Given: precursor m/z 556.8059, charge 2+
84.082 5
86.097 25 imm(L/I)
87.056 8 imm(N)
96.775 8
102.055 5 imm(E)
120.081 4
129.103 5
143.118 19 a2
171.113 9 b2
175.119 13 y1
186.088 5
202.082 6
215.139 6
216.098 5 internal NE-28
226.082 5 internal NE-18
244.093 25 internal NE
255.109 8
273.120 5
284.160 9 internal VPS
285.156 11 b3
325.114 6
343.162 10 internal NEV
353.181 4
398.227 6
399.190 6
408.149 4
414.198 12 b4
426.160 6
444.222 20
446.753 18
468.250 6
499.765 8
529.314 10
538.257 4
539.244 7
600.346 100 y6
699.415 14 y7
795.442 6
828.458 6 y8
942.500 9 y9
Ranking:
  GINEVPSGLAR, 99%
Molecular formula: C47H81N15O16; Calculated monoisotopic mass: 1111.5986 Da; Precursor mass error: -1.2 ppm; Matched intensity: 64%; Bonds covered: 5 of 10; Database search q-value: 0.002; Measured neutral mass: 1111.597 Da; Peptide ends: one end was not made by the enzyme; Stretches of unproven order: G1-I2, P6-A10

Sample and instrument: Sample details: organism: Synechococcus; treatment: cyanophage infection. Digestion protease: trypsin. Instrument: Q Exactive, HCD.